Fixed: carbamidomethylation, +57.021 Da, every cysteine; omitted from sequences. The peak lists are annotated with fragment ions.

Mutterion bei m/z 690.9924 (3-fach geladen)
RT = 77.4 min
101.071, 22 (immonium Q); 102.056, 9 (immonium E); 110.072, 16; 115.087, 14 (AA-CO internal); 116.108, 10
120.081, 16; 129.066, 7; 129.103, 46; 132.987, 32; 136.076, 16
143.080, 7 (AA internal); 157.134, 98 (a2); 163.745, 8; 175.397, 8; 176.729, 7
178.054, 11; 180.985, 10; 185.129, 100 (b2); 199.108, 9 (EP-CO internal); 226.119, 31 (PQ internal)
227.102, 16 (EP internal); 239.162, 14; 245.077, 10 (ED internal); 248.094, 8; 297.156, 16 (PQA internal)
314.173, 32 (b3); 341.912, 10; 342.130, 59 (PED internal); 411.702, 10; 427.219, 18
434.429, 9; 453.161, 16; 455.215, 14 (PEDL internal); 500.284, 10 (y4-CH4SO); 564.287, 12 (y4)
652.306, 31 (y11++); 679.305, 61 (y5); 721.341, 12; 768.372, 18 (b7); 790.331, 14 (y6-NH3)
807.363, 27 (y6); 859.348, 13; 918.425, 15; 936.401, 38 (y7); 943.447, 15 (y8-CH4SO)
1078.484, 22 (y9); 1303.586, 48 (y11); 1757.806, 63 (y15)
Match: ALEPEDLPQAAEQDEM(ox)RL (prob. 0.90)
Mods: oxidation on M16 | Source protein: Somatostatin (Sst, P60041) | Observed mass: 2069.955 Da | Order not fixed by the main ion series: A1-L2, P4-L7, P8-Q9, E15-L18

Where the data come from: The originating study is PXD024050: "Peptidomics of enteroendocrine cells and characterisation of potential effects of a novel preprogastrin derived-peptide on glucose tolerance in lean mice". Derived from Mus musculus. Prep note: protease digestion skipped. Acquisition instrument: Q Exactive.